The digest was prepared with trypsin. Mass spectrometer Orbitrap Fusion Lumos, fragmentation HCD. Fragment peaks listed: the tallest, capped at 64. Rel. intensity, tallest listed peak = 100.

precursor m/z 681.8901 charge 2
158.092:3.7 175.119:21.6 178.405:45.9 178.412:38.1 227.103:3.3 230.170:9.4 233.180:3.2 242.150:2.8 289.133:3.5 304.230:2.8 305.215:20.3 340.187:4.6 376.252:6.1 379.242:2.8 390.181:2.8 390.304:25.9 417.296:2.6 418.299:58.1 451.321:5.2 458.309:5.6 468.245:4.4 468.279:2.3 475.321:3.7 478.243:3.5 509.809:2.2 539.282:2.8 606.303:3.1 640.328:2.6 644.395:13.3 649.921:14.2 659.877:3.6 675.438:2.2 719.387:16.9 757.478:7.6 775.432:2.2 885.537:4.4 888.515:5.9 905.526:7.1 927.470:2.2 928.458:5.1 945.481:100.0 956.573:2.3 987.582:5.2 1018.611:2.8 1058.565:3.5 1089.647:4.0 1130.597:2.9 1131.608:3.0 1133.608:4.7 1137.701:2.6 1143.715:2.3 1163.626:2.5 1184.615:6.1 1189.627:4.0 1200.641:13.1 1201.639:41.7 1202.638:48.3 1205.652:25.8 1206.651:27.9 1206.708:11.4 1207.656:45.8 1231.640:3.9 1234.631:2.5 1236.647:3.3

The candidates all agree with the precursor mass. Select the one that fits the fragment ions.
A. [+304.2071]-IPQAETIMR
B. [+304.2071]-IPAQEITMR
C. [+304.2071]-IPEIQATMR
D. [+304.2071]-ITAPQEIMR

Best fit: C
Count of matched b and y ions: 3 for A, 4 for B, 10 for C and 3 for D.

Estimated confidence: 0.99
Ion assignments: y1-NH3 at 158.092, y1 at 175.119, y2-NH3 at 289.133, whole tag at 305.215, int PEI at 340.187, y3-NH3 at 390.181, a1 at 390.304, b1 at 418.299, int PEIQ at 468.245, y4 at 478.243, int PEIQA at 539.282, y5 at 606.303, int PEIQAT at 640.328, b3 at 644.395, y6 at 719.387, b4 at 757.478, b5 at 885.537, y8-H2O at 927.470, y8-NH3 at 928.458, y8 at 945.481, b6 at 956.573